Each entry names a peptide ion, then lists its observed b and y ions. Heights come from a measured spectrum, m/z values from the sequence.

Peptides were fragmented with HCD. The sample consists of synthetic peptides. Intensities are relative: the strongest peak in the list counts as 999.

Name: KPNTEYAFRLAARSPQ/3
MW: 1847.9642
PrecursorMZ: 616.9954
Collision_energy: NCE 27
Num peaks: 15
147.076 34 y1
226.155 86 b2
244.129 155 y2
331.161 17 y3
554.283 34 b9++
558.299 17 y5
558.817 17 y10++
570.288 34 b5
629.337 34 y6
640.349 155 y11++
704.870 69 y12++
742.421 34 y7
755.394 138 y13++
812.416 293 y14++
860.942 999 y15++

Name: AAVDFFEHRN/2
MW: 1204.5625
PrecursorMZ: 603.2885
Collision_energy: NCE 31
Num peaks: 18
133.061 140 y1
143.081 410 b2
242.150 260 b3
289.162 180 y2
351.670 80 y5++
357.177 280 b4
425.204 420 y6++
426.221 430 y3
482.717 450 y7++
532.251 689 y8++
537.262 140 b9++
555.263 430 y4
567.770 320 y9++
651.314 20 b6
702.332 709 y5
849.400 579 y6
964.427 999 y7
1063.496 220 y8

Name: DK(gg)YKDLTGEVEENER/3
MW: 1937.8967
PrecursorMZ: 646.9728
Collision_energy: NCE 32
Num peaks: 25
175.119 140 y1
304.162 40 y2
358.172 100 b2
388.183 40 y6++
418.204 180 y3
489.748 40 b7++
518.259 80 b8++
521.235 100 b3
547.247 440 y4
582.780 90 b9++
632.314 30 b10++
649.330 30 b4
676.290 999 y5
709.842 20 y12++
764.357 90 b5
775.358 549 y6
791.373 50 y13++
877.441 150 b6
904.401 120 y7
961.422 390 y8
978.489 110 b7
1035.510 80 b8
1062.470 110 y9
1164.553 170 b9
1290.581 20 y11

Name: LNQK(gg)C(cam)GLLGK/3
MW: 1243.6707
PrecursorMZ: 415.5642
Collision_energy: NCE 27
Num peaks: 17
147.113 280 y1
204.134 999 y2
228.134 250 b2
244.166 50 y5++
299.669 110 b4++
317.218 699 y3
324.181 100 y6++
356.193 170 b3
430.302 230 y4
445.250 110 y7++
487.324 869 y5
509.279 200 y8++
566.301 400 y9++
598.331 110 b4
647.354 829 y6
889.492 220 y7
928.467 110 b7

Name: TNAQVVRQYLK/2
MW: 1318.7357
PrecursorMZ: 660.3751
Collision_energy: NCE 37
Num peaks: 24
147.113 410 y1
216.098 999 b2
260.197 210 y2
287.135 470 b3
385.219 60 b7++
415.194 130 b4
423.260 60 y3
449.249 60 b8++
514.262 70 b5
517.311 40 y8++
551.319 40 y4
552.830 90 y9++
609.851 50 y10++
613.330 20 b6
707.420 220 y5
769.432 150 b7
806.488 380 y6
897.490 210 b8
905.557 480 y7
1033.615 340 y8
1060.553 200 b9
1104.652 370 y9
1173.637 80 b10
1218.695 20 y10

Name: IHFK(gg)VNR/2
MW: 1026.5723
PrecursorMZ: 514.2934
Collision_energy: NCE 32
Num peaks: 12
175.119 60 y1
251.150 380 b2
289.162 30 y2
388.230 50 y3
389.222 30 y5++
398.219 80 b3
457.751 939 y6++
630.368 210 y4
640.357 10 b4
739.425 10 b5
777.437 999 y5
914.495 70 y6

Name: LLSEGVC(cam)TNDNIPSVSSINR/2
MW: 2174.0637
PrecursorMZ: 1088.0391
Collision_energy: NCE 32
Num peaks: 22
175.119 50 y1
227.175 40 b2
289.162 40 y2
314.207 20 b3
402.246 10 y3
489.278 50 y4
500.271 10 b5
576.310 140 y5
599.340 20 b6
675.378 30 y6
762.410 50 y7
859.463 999 y8
972.547 70 y9
1086.590 110 y10
1201.617 70 y11
1203.531 20 b11
1315.660 90 y12
1316.615 20 b12
1416.708 120 y13
1576.738 210 y14
1675.807 40 y15
1732.828 50 y16